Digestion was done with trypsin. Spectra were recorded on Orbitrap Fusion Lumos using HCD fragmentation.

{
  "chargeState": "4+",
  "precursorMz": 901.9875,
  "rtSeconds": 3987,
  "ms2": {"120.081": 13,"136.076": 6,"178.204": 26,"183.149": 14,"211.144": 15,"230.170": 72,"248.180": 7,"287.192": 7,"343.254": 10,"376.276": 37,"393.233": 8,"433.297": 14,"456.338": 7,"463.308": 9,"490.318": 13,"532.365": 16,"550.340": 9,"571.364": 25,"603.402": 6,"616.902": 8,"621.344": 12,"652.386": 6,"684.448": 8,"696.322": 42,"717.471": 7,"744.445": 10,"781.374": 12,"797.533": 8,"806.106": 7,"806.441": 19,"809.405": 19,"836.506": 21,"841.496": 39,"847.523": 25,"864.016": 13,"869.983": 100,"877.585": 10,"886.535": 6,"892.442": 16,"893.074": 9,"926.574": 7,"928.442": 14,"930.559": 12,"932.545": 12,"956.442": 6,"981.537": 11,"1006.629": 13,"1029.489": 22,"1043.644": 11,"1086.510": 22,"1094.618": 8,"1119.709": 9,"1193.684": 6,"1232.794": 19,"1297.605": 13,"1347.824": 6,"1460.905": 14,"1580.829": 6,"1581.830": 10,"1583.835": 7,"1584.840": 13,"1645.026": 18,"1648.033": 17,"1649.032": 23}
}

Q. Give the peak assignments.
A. 376.276: y1 +K(tmt); 433.297: y2 +G; 532.365: y3 +V; 744.445: y5 +PD; 841.496: y6 +P; 864.016: y12(2+); 932.545: y13(2+) +H; 393.233: b1 +(tmt)-Y; 621.344: b3 +VE; 781.374: b4 +C(cam); 928.442: b5 +F; 1029.489: b6 +T; 1086.510: b7 +G; 1297.605: b9 +PN; 120.081: immonium F; 136.076: immonium Y; 230.170: intact tag

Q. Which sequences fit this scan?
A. (tmt)-YVEC(cam)FTGPNIM(ox)ALHGMLINK(tmt)PPDVGK(tmt)
Match probability: 0.98

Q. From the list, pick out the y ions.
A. y1, y2, y3, y5, y6, y12 and y13.

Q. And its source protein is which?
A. Phytanoyl-CoA dioxygenase, peroxisomal (Phyh, O35386), residues 142 to 167.

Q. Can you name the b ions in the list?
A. b1, b3, b4, b5, b6, b7 and b9.

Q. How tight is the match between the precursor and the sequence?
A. The m/z should be 901.9879 in theory, so the error is -0.4 ppm.